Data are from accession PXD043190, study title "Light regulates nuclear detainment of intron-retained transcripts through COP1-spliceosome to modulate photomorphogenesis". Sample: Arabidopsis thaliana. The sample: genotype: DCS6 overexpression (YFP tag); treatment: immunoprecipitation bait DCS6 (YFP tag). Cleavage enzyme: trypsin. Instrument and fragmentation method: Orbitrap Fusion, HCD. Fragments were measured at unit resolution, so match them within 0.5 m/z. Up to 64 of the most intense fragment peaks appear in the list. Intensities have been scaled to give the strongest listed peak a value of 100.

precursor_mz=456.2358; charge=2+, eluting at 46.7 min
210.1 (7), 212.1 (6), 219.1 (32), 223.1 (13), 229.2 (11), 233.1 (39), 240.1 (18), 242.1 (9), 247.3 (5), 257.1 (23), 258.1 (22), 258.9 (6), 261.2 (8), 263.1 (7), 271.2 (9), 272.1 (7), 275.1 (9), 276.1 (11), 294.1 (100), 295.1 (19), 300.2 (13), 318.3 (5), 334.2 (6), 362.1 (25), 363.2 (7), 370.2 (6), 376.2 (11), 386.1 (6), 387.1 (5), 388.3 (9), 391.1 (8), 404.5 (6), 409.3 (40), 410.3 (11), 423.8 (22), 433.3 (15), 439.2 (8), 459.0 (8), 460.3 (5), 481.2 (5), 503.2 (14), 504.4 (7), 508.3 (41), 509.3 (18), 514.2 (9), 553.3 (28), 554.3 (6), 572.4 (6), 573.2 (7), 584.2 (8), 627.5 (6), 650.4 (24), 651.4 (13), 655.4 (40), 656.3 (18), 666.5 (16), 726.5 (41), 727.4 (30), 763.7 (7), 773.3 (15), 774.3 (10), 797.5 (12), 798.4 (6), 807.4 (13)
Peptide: NAAFVDFK (prob. 99%)
Formula: C43H62N10O12; Calculated mass: 910.4549 Da; Share of listed intensity explained: 42%; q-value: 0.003
Interpreted peaks: 294.1 [y2 +FK] | 409.3 [y3 +D] | 508.3 [y4 +V] | 655.4 [y5 +F] | 726.5 [y6 +A] | 797.5 [y7 +A] | 257.1 [b3 +NAA] | 503.2 [b5 +FV] | 276.1 [y2-H2O] | 240.1 [b3-NH3] | 386.1 [b4-H2O] | 229.2 [a3] | 410.3 [y3 13C] | 509.3 [y4 13C] | 656.3 [y5 13C] | 798.4 [y7 13C]